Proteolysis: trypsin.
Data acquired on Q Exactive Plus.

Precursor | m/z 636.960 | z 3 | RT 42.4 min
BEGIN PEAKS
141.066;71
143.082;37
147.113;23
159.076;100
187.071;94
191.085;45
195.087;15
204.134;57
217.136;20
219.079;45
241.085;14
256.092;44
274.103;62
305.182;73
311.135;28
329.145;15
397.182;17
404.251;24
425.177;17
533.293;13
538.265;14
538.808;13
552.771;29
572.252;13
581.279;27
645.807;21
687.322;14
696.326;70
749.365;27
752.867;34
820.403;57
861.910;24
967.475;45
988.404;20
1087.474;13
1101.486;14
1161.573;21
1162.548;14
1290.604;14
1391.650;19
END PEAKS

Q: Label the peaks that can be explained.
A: 147.113 y1, 159.076 a2, 187.071 b2, 191.085 internal SM-CO, 195.087 internal GH, 204.134 y2, 219.079 internal SM, 256.092 b3-H2O, 274.103 b3, 305.182 y3, 404.251 y4, 425.177 internal TEGH, 533.293 y5, 552.771 y10^2, 581.279 y11^2, 645.807 y12^2, 687.322 y13-H2O^2, 696.326 y13^2, 749.365 y7, 752.867 y14^2, 820.403 y8, 861.910 y16^2, 967.475 y9, 1290.604 y12, 1391.650 y13

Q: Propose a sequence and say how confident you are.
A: GESMITEGHFASEEVTGK
Chance of being right: 99%
Alternatives: n/a

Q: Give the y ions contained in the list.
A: y1, y2, y3, y4, y5, y7, y8, y9, y10, y11, y12, y13, y14 and y16.

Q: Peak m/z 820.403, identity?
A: That's y8 at m/z 820.403, in other words the last 8 residues (ASEEVTGK), charge 1+.

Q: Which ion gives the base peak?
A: The peak at m/z 159.076 belongs to a2, i.e. the first 2 residues (GE), charge 1+, minus CO.

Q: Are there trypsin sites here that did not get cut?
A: None were missed.